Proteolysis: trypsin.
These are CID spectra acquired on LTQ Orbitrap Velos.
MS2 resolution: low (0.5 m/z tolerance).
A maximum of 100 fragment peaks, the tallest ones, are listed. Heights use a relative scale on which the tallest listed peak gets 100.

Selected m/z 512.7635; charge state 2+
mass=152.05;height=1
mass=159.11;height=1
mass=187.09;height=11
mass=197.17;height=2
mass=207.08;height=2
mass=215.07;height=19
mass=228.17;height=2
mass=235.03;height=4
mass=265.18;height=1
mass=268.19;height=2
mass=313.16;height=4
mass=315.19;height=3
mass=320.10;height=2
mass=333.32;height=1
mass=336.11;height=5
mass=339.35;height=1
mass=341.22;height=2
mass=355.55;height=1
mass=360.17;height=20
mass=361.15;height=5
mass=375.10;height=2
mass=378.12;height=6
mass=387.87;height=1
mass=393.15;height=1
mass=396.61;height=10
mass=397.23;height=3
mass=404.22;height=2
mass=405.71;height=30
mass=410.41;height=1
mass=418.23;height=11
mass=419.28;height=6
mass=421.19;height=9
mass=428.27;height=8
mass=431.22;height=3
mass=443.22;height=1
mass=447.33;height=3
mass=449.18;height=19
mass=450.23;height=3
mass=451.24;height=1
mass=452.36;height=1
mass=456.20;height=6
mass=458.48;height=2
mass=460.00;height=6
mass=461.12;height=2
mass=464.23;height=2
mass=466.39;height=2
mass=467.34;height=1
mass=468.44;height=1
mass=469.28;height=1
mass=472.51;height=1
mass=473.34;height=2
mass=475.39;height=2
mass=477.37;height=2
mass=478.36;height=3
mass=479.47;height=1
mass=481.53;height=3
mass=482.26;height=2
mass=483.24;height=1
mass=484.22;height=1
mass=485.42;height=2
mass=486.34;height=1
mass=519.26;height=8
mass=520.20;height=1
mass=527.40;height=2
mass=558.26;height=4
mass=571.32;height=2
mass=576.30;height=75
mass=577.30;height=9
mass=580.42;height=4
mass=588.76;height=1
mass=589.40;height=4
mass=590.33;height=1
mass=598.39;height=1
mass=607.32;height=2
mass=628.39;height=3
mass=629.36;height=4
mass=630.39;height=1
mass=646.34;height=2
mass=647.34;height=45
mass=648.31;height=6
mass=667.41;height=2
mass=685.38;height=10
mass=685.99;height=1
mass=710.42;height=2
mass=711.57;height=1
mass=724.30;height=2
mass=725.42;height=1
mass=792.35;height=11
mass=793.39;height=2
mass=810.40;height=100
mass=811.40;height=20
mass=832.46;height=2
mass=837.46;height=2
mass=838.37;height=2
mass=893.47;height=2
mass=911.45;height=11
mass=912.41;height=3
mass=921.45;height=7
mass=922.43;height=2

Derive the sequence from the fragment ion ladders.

The precursor at m/z 512.7635, charge 2+, has a neutral mass of 1023.512 Da.

y ladder, starting at 19.018 for water plus a proton, read from the C-terminus:
y ion 418.23: +399.21 = unidentified residues
y ion 519.26: +101.03 = T
y ion 576.30: +57.04 = G
y ion 647.34: +71.04 = A
y ion 810.40: +163.06 = Y
y ion 911.45: +101.05 = T
Beyond the last y ion, up to the whole peptide (MH+): 113.07 = L/I

b series, N-terminal residue first, counted from a proton (1.007):
b2 215.07: +214.06 = a gap that could be D + V, or L/I + T
b3 378.12: +163.05 = Y
b4 449.18: +71.06 = A

Partial sequence: LTYAGT[gap 399.21]. Each L may be isoleucine.

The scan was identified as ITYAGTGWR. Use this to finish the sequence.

GWR accounts for the 399.21 gap (calc. 399.202).
Whole peptide: calculated 1023.514 Da, measured 1023.512.

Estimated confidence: 99%
Matched peaks: a2+ = 187.09 | b2-H2O+ = 197.17 | b2+ = 215.07 | b3-H2O+ = 360.17 | b3+ = 378.12 | y7++ = 405.71 | y3+ = 418.23 | b4-H2O+ = 431.22 | b4+ = 449.18 | b4+ isotope = 450.23 | y8++ = 456.20 | y4+ = 519.26 | y4+ isotope = 520.20 | y5-H2O+ = 558.26 | y5+ = 576.30 | y5+ isotope = 577.30 | b6-H2O+ = 589.40 | b6-H2O+ isotope = 590.33 | y6-H2O+ = 629.36 | y6-H2O+ isotope = 630.39 | b7-H2O+ = 646.34 | y6+ = 647.34 | y6+ isotope = 648.31 | y7-H2O+ = 792.35 | y7+ = 810.40 | y7+ isotope = 811.40 | y8+ = 911.45 | y8+ isotope = 912.41